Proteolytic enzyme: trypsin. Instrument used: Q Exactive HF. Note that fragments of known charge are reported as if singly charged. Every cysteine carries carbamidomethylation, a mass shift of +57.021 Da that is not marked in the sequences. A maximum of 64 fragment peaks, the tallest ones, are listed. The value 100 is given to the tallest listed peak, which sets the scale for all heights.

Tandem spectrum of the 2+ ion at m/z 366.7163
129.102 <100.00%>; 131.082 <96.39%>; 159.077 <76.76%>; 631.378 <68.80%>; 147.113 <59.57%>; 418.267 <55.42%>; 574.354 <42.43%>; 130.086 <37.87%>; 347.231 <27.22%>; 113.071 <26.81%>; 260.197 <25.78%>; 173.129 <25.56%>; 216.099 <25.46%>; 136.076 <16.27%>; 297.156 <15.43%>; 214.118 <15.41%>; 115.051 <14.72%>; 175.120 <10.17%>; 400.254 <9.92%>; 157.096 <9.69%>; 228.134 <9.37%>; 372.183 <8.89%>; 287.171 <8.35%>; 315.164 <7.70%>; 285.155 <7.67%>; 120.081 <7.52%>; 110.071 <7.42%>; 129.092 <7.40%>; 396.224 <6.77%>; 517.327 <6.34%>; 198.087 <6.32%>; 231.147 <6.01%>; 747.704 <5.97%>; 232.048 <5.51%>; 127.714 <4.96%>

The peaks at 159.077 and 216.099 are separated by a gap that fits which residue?
The step is 57.022; glycine (G) has residue mass 57.021 and matches it.

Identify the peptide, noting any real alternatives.
TGGVASLK (confidence 99%)

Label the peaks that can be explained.
115.051 internal-GG
129.102 y1-H2O
130.086 y1-NH3
131.082 a2
147.113 y1
157.096 internal-GV
159.077 b2
198.087 b3-H2O
214.118 internal-GGV
216.099 b3
228.134 internal-GVA
260.197 y2
285.155 internal-GGVA
287.171 a4
297.156 b4-H2O
315.164 b4
347.231 y3
400.254 y4-H2O
418.267 y4
517.327 y5
574.354 y6
631.378 y7

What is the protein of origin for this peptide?
Penicillin-binding protein activator LpoB (H16_B2202, Q0JZ40), residues 84 to 91; it is shared, with other genes numbering 1.

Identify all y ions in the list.
y1, y2, y3, y4, y5, y6 and y7.